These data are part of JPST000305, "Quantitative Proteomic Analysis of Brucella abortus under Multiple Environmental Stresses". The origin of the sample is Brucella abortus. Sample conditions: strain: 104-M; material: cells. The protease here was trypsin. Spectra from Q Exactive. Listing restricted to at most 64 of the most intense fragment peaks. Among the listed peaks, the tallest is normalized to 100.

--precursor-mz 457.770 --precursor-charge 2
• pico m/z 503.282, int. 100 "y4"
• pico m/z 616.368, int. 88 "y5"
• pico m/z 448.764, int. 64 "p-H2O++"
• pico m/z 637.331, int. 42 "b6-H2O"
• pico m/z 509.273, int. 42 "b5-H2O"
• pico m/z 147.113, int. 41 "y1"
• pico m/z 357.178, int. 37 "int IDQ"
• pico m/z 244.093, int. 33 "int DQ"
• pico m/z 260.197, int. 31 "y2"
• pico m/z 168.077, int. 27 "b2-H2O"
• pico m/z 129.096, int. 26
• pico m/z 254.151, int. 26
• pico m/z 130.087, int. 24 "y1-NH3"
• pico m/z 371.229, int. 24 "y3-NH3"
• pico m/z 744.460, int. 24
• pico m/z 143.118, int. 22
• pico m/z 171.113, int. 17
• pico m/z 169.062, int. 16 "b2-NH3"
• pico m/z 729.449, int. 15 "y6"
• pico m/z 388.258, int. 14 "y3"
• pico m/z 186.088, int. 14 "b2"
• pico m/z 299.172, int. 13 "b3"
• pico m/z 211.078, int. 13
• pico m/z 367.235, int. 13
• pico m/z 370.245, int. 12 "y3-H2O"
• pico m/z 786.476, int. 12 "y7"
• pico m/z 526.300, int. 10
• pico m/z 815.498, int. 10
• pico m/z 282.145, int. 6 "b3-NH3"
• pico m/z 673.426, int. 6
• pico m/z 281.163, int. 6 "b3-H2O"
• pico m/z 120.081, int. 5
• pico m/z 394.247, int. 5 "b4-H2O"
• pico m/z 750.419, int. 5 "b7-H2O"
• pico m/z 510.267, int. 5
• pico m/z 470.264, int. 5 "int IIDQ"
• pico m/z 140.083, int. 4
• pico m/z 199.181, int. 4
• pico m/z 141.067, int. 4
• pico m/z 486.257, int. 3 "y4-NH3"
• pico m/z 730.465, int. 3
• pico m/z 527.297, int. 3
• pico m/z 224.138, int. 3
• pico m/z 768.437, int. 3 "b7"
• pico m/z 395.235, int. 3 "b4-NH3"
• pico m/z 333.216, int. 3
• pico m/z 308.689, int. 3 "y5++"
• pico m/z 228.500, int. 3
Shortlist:
1) QGIIDQIK	99%
Modified residues: none; Molecular formula: C40H71N11O13; Explained intensity: 77%; Observed mass: 913.525 Da
Probable second peptide in the scan: VAAGLGLSVK (2+), giving b2 = 171.11; y3 = 333.22; y7 = 673.43; y8 = 744.46; y9 = 815.50